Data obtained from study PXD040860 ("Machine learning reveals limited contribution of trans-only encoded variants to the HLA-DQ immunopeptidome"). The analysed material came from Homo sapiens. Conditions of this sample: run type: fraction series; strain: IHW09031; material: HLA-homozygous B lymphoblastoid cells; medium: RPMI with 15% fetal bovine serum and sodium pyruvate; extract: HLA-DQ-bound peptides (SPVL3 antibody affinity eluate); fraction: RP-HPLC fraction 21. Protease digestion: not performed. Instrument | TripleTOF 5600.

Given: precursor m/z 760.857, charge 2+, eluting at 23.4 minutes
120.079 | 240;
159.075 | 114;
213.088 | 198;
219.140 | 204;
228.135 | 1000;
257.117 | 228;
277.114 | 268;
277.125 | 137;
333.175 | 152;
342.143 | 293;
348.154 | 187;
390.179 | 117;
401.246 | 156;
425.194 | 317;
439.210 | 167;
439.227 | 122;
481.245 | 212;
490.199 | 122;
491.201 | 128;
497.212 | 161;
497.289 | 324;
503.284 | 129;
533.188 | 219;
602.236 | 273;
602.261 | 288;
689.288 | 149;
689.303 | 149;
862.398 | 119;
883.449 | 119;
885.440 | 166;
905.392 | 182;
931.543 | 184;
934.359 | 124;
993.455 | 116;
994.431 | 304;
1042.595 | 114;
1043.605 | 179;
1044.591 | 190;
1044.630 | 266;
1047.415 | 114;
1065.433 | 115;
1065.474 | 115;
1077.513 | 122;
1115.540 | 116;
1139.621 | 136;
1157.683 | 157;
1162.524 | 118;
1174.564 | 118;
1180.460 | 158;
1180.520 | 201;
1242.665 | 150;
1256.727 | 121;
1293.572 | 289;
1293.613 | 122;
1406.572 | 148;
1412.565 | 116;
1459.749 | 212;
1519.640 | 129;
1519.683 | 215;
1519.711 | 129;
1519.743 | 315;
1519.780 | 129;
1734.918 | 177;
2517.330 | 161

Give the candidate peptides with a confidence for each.
INIDAGTFSPYEHG
Certainty: 99%

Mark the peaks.
y3 (342.14), y5 (602.26), y6 (689.29), y9 (994.43), y10 (1065.47), y11 (1180.52), y12 (1293.57), b2 (228.14), b4-NH3 (439.23), b11-NH3 (1162.52), Imm-F (120.08)
Apparently also in the isolation window: FEAQGALANIAVDKA (2+), giving b2 (277.13), y3 (333.18), b3 (348.15), y5 (503.28), y11 (1042.60)